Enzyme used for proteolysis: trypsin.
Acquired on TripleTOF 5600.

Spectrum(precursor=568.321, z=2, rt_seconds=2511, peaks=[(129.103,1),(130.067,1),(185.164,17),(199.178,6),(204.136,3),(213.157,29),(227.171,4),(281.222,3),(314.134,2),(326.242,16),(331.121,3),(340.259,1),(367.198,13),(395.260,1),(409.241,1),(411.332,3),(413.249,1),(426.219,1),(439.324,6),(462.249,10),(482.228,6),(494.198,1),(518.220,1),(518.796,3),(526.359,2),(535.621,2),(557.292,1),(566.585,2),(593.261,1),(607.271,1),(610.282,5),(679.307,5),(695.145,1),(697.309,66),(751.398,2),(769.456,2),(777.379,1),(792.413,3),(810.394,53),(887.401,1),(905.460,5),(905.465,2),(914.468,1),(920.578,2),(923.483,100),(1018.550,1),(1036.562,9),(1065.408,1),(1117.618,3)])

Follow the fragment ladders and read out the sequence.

Converting the precursor at m/z 568.321 (2+) to neutral mass gives 1134.627 Da.

y-ion ladder, read starting at the C-terminus, from H2O plus a proton (19.018):
y2 204.136: +185.118 = a gap, perhaps G + K
y3 367.198: +163.062 = Y
y4 482.228: +115.030 = D
y5 610.282: +128.054 = Q
y6 697.309: +87.027 = S
y7 810.394: +113.085 = L/I
y8 923.483: +113.089 = L/I
y9 1036.562: +113.079 = L/I
Between the last y ion and the whole peptide (MH+): 99.07 = V

From the N-terminus, the b series, with one proton (1.007) as its origin:
b2 213.157: +212.150 = a gap, perhaps L/I + V
b3 326.242: +113.085 = L/I
b4 439.324: +113.082 = L/I
b5 526.359: +87.035 = S
b7 769.456: +243.097 = a gap, perhaps D + Q, or E + N, or G + W
Going from the last b ion to the whole peptide (MH+ minus water): 348.17 = a gap, not read here

Result: VLLLSQDY<185.118>, incomplete where a mass is shown. Any L could be I.

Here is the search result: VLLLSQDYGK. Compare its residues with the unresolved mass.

GK weighs 185.116, for the gap of 185.118.
The whole peptide comes to 1134.628 Da, against 1134.627 measured.

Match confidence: very high, 99%
Annotation: y8 (923.483) | y6 (697.309) | y7 (810.394) | b2 (213.157) | a2 (185.164) | b3 (326.242) | y3 (367.198) | y8++ (462.249) | y9 (1036.562) | b4 (439.324) | y4 (482.228) | y5 (610.282) | y6-H2O (679.307) | y9++ (518.796) | a4 (411.332) | y2 (204.136) | b7 (769.456) | y8-H2O (905.465) | b5 (526.359) | y9-H2O (1018.550) | internal LLL (340.259) | y1-H2O (129.103) | y5-NH3 (593.261)